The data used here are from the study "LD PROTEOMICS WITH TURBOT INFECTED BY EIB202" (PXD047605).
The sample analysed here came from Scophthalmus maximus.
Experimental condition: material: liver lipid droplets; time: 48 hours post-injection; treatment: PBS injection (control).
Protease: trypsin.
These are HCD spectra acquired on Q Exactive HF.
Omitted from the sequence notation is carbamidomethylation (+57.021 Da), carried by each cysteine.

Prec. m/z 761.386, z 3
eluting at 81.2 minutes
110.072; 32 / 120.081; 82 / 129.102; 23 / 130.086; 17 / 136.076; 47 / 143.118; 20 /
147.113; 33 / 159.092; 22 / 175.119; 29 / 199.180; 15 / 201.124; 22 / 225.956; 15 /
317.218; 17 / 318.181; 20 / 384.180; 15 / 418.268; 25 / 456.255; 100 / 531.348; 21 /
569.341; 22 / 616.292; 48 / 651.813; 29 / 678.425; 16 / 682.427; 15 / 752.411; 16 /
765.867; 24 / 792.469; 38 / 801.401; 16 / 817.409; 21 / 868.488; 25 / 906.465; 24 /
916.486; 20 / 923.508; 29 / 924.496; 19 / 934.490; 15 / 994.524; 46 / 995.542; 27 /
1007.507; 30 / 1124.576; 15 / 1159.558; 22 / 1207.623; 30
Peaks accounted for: 120.081 [immonium F], 129.102 [y1-H2O], 130.086 [y1-NH3], 147.113 [y1], 201.124 [y4-NH3++], 317.218 [y3], 318.181 [b3], 418.268 [y4], 531.348 [y5], 678.425 [y6], 792.469 [y7], 817.409 [b7], 906.465 [y8-NH3], 916.486 [b8], 923.508 [y8], 994.524 [y9], 1159.558 [b10]
Peptide call: FGLLQEEVNEEAMNFITAVK [0.99]
Monoisotopic mass: 2281.1300 Da
Bond coverage: 12 of 19
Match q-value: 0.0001
Order not fixed by the main ion series: F1-L3, L4-E7, N9-E10, A18-V19